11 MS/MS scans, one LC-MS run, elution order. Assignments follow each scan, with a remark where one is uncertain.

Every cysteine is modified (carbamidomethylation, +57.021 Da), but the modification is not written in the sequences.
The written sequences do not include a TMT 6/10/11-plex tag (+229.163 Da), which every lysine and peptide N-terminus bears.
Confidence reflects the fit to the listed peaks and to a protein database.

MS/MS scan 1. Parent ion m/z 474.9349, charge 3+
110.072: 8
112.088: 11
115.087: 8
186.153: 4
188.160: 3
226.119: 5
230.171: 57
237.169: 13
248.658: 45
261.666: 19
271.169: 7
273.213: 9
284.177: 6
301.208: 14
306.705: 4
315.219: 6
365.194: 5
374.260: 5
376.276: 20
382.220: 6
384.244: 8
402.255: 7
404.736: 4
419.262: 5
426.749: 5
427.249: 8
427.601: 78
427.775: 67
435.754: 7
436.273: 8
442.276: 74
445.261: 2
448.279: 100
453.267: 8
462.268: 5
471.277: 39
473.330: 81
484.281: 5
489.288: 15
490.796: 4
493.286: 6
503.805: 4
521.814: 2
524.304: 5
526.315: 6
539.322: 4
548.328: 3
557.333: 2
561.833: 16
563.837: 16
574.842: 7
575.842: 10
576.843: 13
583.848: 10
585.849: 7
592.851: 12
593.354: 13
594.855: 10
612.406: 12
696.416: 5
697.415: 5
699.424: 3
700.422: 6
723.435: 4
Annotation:
473.330,y_2
442.276,parent-H3PO4^3+
427.775,y_5^2+
230.171,whole tag
471.277,b_3-H3PO4
376.276,y_1
301.208,b_1
237.169,y_2^2+
612.406,y_3-NH3
112.088,Imm-R-NH3
273.213,a_1
384.244,b_2-H2O
402.255,b_2
382.220,int(PQR)
315.219,y_3^2+
426.749,b_6-H3PO4^2+
419.262,y_5-NH3^2+
374.260,a_2
306.705,y_3-NH3^2+
Potential peptides:
* ATS[Phospho]PQRPK - 98%

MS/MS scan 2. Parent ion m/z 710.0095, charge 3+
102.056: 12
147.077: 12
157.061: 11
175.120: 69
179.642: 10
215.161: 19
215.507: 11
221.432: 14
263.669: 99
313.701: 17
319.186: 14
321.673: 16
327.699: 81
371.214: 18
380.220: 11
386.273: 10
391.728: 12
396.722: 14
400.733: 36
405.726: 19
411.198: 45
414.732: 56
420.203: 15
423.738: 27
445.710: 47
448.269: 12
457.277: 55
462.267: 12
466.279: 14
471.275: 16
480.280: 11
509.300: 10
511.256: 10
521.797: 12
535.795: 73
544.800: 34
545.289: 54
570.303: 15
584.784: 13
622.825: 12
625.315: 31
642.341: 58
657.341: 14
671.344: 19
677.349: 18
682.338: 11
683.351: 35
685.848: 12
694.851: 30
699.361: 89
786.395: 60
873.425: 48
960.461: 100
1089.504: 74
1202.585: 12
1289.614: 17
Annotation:
960.461,y_9
263.669,b_3-H3PO4^2+
699.361,y_6
327.699,b_4-H3PO4^2+
1089.504,y_10
535.795,b_8-H3PO4^2+
175.120,y_1
786.395,y_7
642.341,y_5
414.732,b_6-H3PO4^2+
545.289,y_4
873.425,y_8
411.198,b_5-H2O^2+
625.315,y_5-NH3
694.851,b_12-H3PO4^2+
371.214,b_5-H3PO4^2+
677.349,parent-H3PO4^3+
1289.614,y_12
321.673,y_5^2+
471.275,b_7-H3PO4^2+
420.203,b_5^2+
584.784,b_8^2+
1202.585,y_11
622.825,b_10-H3PO4^2+
102.056,Imm-E
682.338,y_6-NH3
511.256,b_7-H2O^2+
386.273,b_1
Potential peptides:
* RAS[Phospho]QSSLESSSGPPCIR - 98%

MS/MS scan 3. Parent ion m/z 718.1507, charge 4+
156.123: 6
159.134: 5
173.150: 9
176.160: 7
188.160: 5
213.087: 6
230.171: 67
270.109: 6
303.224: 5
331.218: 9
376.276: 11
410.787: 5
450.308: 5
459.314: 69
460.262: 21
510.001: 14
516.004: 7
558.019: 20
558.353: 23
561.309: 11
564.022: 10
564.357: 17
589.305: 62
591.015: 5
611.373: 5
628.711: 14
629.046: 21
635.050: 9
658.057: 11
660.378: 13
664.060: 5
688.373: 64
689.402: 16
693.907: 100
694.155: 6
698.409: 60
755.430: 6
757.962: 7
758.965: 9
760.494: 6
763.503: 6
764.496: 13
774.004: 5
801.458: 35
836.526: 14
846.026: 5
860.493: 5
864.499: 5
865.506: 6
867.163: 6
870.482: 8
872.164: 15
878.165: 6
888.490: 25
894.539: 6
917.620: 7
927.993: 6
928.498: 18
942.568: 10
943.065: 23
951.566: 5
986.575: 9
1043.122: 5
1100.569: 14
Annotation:
459.314,y_4^2+
230.171,whole tag
688.373,b_4
589.305,b_3
801.458,b_5
888.490,b_6
460.262,b_2
1100.569,b_8
836.526,y_10-H3PO4^2+
764.496,y_8-H3PO4^2+
660.378,a_4
376.276,y_1
561.309,a_3
942.568,y_12-H3PO4^2+
331.218,b_1
870.482,b_6-H2O
917.620,y_4
927.993,b_14-H3PO4^2+
270.109,int(PDG)
303.224,a_1
450.308,y_4-H2O^2+
860.493,a_6
410.787,y_3^2+
Potential peptides:
* TEEVLSPDGSPSKS[Phospho]PSKK - 75%
* TEEVLSPDGSPS[Phospho]KSPSKK - 15%
* TEEVLSPDGS[Phospho]PSKSPSKK - 5%
These differ only in where the modification sits.

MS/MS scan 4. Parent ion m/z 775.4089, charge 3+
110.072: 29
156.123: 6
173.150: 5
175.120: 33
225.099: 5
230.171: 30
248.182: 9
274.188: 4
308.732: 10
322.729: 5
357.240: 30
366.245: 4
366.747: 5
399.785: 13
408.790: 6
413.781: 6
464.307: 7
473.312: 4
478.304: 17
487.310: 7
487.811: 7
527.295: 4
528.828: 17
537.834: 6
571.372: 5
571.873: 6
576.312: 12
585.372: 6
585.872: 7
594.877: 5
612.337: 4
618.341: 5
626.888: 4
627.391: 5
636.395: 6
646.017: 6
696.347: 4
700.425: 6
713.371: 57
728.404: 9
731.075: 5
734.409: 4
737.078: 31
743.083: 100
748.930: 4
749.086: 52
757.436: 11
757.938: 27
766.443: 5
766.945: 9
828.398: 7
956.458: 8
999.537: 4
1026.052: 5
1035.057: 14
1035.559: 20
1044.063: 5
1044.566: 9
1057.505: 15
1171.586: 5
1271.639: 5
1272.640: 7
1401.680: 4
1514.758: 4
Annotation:
713.371,y_6
175.120,y_1
230.171,whole tag
357.240,b_3-H3PO4^2+
110.072,Imm-H
1035.559,b_5-H2O
528.828,b_6-H3PO4^2+
478.304,b_5-H3PO4^2+
1057.505,y_9
576.312,y_5
757.436,b_10-H3PO4^2+
956.458,y_8
585.872,b_7-H3PO4^2+ M+1
828.398,y_7
1272.640,y_11 M+1
585.372,b_7-H3PO4^2+
413.781,b_4-H3PO4^2+
1271.639,y_11
322.729,b_2^2+
696.347,y_6-NH3
274.188,y_2
527.295,b_5^2+
Potential peptides:
* GKS[Phospho]LETLTQDHSNTVR - 99%

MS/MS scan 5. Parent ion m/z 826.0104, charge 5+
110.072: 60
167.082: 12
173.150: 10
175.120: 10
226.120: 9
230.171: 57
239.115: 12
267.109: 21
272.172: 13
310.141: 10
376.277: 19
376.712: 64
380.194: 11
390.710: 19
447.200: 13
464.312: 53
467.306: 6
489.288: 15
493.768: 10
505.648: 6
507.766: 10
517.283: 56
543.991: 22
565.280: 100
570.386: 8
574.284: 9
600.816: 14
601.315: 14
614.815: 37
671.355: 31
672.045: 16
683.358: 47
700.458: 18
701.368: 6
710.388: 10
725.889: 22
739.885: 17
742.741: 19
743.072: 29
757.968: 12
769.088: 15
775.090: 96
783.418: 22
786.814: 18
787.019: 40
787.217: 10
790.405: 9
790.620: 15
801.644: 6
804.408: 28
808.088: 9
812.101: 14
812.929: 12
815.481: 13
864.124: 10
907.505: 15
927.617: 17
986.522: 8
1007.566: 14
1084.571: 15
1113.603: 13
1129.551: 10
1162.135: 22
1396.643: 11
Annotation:
565.280,b_9-H3PO4^2+
110.072,Imm-H
230.171,whole tag
517.283,b_3
464.312,y_4^2+
683.358,b_5-H3PO4
614.815,b_10-H3PO4^2+
671.355,b_11-H3PO4^2+
804.408,b_13-H3PO4^2+
1162.135,y_15-H3PO4^2+
543.991,y_8^3+
267.109,int(HE)
376.277,y_1
700.458,y_6^2+
927.617,y_4
739.885,b_12-H3PO4^2+
907.505,y_10-H3PO4^2+
489.288,a_3
1007.566,y_12-H3PO4^2+
1113.603,y_14-H3PO4^2+
447.200,int(PPHD)
815.481,y_8^2+
757.968,y_7^2+
239.115,int(HE-CO)
380.194,int(LHE)
507.766,b_8-H3PO4^2+
310.141,int(PPD)
1129.551,b_9-H3PO4
505.648,y_7^3+
467.306,y_6^3+
Potential peptides:
* TGEPS[Phospho]PPHDVLHEPPDTVS[Phospho]DDDKDHGKK - 85%
* TGEPS[Phospho]PPHDVLHEPPDT[Phospho]VSDDDKDHGKK - 15%
These differ only in where the modification sits.

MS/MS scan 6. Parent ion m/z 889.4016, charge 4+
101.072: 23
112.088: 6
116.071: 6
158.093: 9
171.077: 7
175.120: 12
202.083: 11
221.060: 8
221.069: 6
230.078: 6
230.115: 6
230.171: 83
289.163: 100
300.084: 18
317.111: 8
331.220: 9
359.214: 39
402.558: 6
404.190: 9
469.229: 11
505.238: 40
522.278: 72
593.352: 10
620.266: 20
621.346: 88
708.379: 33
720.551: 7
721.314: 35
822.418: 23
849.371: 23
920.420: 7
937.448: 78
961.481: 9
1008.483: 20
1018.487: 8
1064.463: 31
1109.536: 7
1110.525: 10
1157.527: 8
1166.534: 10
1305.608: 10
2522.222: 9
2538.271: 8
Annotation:
289.163,y_3
621.346,b_3
230.171,whole tag
937.448,b_6
522.278,b_2
505.238,y_5
359.214,b_1
721.314,y_7
708.379,b_4
1064.463,y_10
849.371,y_8
101.072,Imm-Q
822.418,b_5
620.266,y_6
1008.483,b_7
175.120,y_1
202.083,int(SN)
1305.608,y_12
593.352,a_3
1110.525,y_18-H3PO4^2+
404.190,y_4
331.220,a_1
158.093,y_1-NH3
317.111,int(SND)
1018.487,y_16^2+
1109.536,b_8
920.420,b_6-NH3
112.088,Imm-R-NH3
230.078,int(ND)
230.115,int(TQ)
Potential peptides:
* EYVSNDATQS[Phospho]DDEEKLQSQQTDTDGGR - 95%

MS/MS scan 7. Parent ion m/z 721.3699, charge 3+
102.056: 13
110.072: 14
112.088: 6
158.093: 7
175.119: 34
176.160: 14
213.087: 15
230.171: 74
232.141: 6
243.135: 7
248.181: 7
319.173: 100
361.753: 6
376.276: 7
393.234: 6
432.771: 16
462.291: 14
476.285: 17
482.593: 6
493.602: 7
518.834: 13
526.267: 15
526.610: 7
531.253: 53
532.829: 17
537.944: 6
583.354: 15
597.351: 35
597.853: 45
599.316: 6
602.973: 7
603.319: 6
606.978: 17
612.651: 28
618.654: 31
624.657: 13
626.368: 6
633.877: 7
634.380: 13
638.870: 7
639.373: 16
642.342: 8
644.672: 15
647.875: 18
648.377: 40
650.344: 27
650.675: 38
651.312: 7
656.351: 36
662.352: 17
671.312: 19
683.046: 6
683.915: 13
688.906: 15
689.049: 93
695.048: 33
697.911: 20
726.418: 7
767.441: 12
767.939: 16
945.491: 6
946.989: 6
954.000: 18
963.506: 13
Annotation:
319.173,y_3
230.171,whole tag
531.253,y_5
597.853,b_6^2+ M+1
597.351,b_6^2+
175.119,y_1
671.312,y_7-H3PO4
647.875,b_7^2+
476.285,b_4^2+
532.829,b_5^2+
767.939,b_10-H3PO4^2+ M+1
432.771,b_3^2+
102.056,Imm-E
767.441,b_10-H3PO4^2+
158.093,y_1-NH3
638.870,b_7-H2O^2+
393.234,b_1
112.088,Imm-R-NH3
232.141,y_2
Potential peptides:
* YKNSLETVGT[Phospho]PDSGR - 95%

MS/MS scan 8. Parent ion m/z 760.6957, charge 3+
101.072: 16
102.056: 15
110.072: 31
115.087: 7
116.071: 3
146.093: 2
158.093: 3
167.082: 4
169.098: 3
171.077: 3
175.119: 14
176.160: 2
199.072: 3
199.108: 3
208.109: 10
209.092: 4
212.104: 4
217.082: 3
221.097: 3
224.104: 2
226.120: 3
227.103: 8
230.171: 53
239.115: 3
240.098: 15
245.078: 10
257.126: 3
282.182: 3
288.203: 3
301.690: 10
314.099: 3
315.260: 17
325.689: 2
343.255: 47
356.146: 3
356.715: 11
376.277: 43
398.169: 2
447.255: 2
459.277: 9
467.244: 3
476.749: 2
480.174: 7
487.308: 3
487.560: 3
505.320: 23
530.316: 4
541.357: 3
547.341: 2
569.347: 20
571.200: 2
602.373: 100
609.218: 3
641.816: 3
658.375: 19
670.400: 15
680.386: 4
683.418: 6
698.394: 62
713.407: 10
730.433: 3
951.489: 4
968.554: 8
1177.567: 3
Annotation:
602.373,y_3
698.394,b_4
230.171,whole tag
343.255,b_1
376.277,y_1
505.320,y_2
569.347,b_3
315.260,a_1
101.072,Imm-Q
102.056,Imm-E
670.400,a_4
356.715,y_4-H2O^2+
245.078,int(ED)
713.407,y_4-NH3
301.690,y_3^2+
227.103,int(PE)
680.386,b_4-H2O
209.092,int(PE-H2O)
257.126,int(QQ)
199.108,int(PE-CO)
487.308,y_2-H2O
730.433,y_4
541.357,a_3
217.082,int(SE)
356.146,int(PEE)
199.072,int(SE-H2O)
226.120,int(QP)
Potential peptides:
* LPEEPS[Phospho]SEDEQQPEK - 55%
* LPEEPSS[Phospho]EDEQQPEK - 40%
These differ only in where the modification sits.

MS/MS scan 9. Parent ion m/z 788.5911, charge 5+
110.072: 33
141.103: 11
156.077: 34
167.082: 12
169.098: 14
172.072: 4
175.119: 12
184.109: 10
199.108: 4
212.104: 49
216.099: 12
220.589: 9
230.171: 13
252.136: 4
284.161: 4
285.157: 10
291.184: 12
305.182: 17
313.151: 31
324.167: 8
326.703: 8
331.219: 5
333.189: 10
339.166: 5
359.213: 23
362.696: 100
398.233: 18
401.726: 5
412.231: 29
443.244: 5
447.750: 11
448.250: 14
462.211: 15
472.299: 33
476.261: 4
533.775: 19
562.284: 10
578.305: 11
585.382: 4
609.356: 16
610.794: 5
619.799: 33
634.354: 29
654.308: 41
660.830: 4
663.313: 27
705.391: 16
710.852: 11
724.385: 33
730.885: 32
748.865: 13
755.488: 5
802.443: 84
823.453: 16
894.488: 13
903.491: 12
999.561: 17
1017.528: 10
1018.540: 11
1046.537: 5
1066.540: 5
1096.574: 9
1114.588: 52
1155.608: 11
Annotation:
362.696,b_4^2+
802.443,y_8
1114.588,y_11
212.104,int(PN)
654.308,b_11-H2O^2+
110.072,Imm-H
472.299,b_2
619.799,b_10^2+
724.385,b_4
313.151,int(PNT)
634.354,y_6
412.231,b_5^2+
663.313,b_11^2+
359.213,b_1
533.775,b_8^2+
305.182,b_3^2+
609.356,b_3
705.391,y_7
823.453,b_5
169.098,int(PA)
894.488,b_6
230.171,whole tag
175.119,y_1
903.491,y_9
216.099,int(NT)
1018.540,y_10 M+1
447.750,b_6^2+
141.103,int(PA-CO)
710.852,b_12-H2O^2+
184.109,int(PN-CO)
562.284,b_9^2+
285.157,int(LGN)
333.189,y_3
1017.528,y_10
1096.574,y_11-H2O
331.219,a_1
401.726,y_8^2+
610.794,b_10-H2O^2+
443.244,y_9-H2O^2+
1066.540,b_8
172.072,int(GN)
252.136,int(PGP)
199.108,int(PT)
476.261,b_7^2+
Potential peptides:
* EIHDVAGDGDSLGS[Phospho]PGPTRSPSLGNVPNTPASTISAR - 35%
* EIHDVAGDGDSLGSPGPTRS[Phospho]PSLGNVPNTPASTISAR - 30%
* EIHDVAGDGDS[Phospho]LGSPGPTRSPSLGNVPNTPASTISAR - 25%
* EIHDVAGDGDSLGSPGPTRSPS[Phospho]LGNVPNTPASTISAR - 5%
These differ only in where the modification sits.

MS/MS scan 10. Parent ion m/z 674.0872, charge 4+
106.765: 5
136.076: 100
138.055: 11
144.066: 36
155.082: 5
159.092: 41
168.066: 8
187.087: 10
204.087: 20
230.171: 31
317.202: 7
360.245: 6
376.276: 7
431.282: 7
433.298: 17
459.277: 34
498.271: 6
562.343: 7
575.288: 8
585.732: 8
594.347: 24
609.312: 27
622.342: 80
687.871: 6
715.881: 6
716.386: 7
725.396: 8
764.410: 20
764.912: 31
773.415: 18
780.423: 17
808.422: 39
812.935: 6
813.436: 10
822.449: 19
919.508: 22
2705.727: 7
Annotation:
136.076,Imm-Y
622.342,b_4
159.092,Imm-W
808.422,b_5
459.277,b_3
764.912,y_13-H3PO4^2+ M+1
230.171,whole tag
594.347,a_4
919.508,y_6
764.410,y_13-H3PO4^2+
822.449,y_5
433.298,y_2
780.423,a_5
813.436,y_14-H3PO4^2+ M+1
725.396,y_4
431.282,a_3
716.386,y_12-H3PO4^2+ M+1
562.343,y_3
376.276,y_1
360.245,a_2
715.881,y_12-H3PO4^2+
812.935,y_14-H3PO4^2+
155.082,int(PG)
Potential peptides:
* GTAYWYPPGSAARS[Phospho]PPYEGK - 85%
* GTAYWYPPGS[Phospho]AARSPPYEGK - 15%
These differ only in where the modification sits.

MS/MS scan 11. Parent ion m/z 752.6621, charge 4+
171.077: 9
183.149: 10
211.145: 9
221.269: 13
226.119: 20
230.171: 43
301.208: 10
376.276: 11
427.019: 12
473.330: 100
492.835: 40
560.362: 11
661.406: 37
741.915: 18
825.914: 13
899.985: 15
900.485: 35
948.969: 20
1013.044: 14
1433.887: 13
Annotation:
473.330,y_2
230.171,whole tag
661.406,y_4
226.119,int(PAG)
741.915,b_12-H3PO4^2+
376.276,y_1
560.362,y_3
301.208,b_1
Potential peptides:
* AVS[Phospho]EVSINRSLDSLDPAGLLTSPK - 50%
* AVSEVS[Phospho]INRSLDSLDPAGLLTSPK - 25%
* AVSEVSINRS[Phospho]LDSLDPAGLLTSPK - 10%
These differ only in where the modification sits.

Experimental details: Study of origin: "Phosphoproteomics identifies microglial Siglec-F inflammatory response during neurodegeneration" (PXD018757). The specimen is from Mus musculus. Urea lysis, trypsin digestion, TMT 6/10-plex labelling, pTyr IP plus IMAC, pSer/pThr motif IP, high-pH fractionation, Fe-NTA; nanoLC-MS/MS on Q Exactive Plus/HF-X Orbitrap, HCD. Experimental condition: method: TMT labelled, phosphopeptide enrichment, LC-MS/MS. Proteins were proteolysed with trypsin. Fragment ions were generated by HCD.